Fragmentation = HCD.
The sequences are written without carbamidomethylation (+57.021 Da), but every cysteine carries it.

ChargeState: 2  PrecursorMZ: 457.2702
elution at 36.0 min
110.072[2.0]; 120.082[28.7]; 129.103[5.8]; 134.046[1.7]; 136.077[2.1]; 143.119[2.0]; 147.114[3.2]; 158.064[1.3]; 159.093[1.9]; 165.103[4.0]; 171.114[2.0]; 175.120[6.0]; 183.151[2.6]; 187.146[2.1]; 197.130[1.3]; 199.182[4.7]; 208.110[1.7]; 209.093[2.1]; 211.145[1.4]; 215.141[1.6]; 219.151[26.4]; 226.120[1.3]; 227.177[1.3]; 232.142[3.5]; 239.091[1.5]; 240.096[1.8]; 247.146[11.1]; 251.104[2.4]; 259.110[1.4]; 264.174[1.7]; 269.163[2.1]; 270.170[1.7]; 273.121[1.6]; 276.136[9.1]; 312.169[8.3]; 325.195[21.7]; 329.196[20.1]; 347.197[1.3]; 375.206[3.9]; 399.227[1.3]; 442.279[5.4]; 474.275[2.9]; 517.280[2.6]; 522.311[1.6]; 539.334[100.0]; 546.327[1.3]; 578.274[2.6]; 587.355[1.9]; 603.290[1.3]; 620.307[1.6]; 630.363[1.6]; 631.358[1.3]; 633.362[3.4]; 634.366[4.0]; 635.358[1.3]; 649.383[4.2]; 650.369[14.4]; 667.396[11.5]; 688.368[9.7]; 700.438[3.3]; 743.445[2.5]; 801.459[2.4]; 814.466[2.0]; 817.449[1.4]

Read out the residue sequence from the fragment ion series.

Taking the precursor at m/z 457.2702 with its charge of 2+, we get a neutral mass of 912.526 Da.

Take water plus a proton (19.018) as the start and read the y series from the C-terminus:
y1 175.120: +156.102 = R
y2 232.142: +57.022 = G
y3 329.196: +97.054 = P
y4 442.279: +113.083 = L/I
y5 539.334: +97.055 = P
y6 667.396: +128.062 = Q
y7 814.466: +147.070 = F
What is left from the last y ion to MH+: 99.07 = V

b series, N-terminal residue first, counted from a proton (1.007):
b2 247.146: +246.139 = maybe F + V; order not shown
b3 375.206: +128.060 = Q

Spectrum assigned to VFQPLPGR (calc. 912.518 Da). Note that the steps do not separate L from I.

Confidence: 99%
Assigned peaks: 175.120: y1 | 232.142: y2 | 329.196: y3 | 442.279: y4 | 539.334: y5 | 270.170: y5++ | 667.396: y6 | 814.466: y7 | 247.146: b2 | 375.206: b3 | 312.169: y3-NH3 | 522.311: y5-NH3 | 650.369: y6-NH3 | 219.151: a2 | 183.151: int. PL-CO | 211.145: int. PL | 226.120: int. QP | 276.136: int. FQ | 120.082: F immonium